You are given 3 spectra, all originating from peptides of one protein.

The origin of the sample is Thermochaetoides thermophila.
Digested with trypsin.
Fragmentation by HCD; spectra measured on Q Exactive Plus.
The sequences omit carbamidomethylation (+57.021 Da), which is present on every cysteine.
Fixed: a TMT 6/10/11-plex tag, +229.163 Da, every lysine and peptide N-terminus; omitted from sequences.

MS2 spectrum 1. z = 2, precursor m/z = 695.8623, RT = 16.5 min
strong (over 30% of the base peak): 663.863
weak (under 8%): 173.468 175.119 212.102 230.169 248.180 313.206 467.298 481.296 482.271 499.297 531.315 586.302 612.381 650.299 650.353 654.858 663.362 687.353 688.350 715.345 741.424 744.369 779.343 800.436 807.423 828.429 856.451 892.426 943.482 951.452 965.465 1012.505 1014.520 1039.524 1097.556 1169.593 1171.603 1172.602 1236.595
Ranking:
* M[Oxidation]ASDEIPNIR (confidence 0.99)
Annotated peaks:
- y1, 175.119
- y4, 499.297
- y5, 612.381
- y6, 741.424
- y7, 856.451
- y8, 943.482
- y9, 1014.520
- b4, 650.299
- b5, 779.343
- b6, 892.426
- y4-NH3, 482.271
- b4-CH4SO, 586.302
- b5-CH4SO, 715.345
- b6-CH4SO, 828.429
- b8-CH4SO, 1039.524
- p-CH4SO^2, 663.863
- p-NH3^2, 687.353
- intact tag, 230.169

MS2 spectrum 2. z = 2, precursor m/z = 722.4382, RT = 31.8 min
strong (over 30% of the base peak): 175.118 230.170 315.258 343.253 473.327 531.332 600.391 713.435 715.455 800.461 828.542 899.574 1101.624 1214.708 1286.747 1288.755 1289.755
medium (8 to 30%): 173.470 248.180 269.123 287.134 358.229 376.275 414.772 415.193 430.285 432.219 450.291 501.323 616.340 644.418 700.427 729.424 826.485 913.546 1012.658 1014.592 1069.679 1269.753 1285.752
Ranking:
* LSTIALALGAER (confidence 0.99)
Annotated peaks:
- y1, 175.118
- y4, 432.219
- y6, 616.340
- y7, 729.424
- y8, 800.461
- y9, 913.546
- y10, 1014.592
- y11, 1101.624
- b1, 343.253
- b2, 430.285
- b3, 531.332
- b4, 644.418
- b5, 715.455
- b6, 828.542
- b7, 899.574
- b8, 1012.658
- b9, 1069.679
- b11, 1269.753
- y2-NH3, 287.134
- y4-NH3, 415.193
- a1, 315.258
- p-H2O^2, 713.435
- intact tag, 230.170

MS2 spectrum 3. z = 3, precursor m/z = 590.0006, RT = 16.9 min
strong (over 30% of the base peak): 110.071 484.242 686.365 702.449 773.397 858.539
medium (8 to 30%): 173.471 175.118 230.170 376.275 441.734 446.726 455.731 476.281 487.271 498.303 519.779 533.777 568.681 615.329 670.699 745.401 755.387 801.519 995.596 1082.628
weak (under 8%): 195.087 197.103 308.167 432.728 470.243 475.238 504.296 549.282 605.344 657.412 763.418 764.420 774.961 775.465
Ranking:
* EQQASHGVLLTSLR (confidence 0.99)
Annotated peaks:
- y1, 175.118
- y4, 476.281
- y6, 702.449
- y7, 801.519
- y8, 858.539
- y9, 995.596
- y9^2, 498.303
- y10, 1082.628
- b2, 487.271
- b3, 615.329
- b4, 686.365
- b5, 773.397
- b6^2, 455.731
- b7^2, 484.242
- b8^2, 533.777
- b2-NH3, 470.243
- b5-H2O, 755.387
- b6-H2O^2, 446.726
- b7-H2O^2, 475.238
- a5, 745.401
- int. HG, 195.087
- imm(H), 110.071
- intact tag, 230.170

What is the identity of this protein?
Phosphatase PP2A regulatory subunit A/Splicing factor 3B subunit 1-like HEAT repeat domain-containing protein (CTHT_0026380, G0S6I9, Chaetomium thermophilum).

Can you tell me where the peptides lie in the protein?
LSTIALALGAER (35-46), EQQASHGVLLTSLR (238-251), MASDEIPNIR (515-524).

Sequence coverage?
36 of 612 residues; coverage 6%.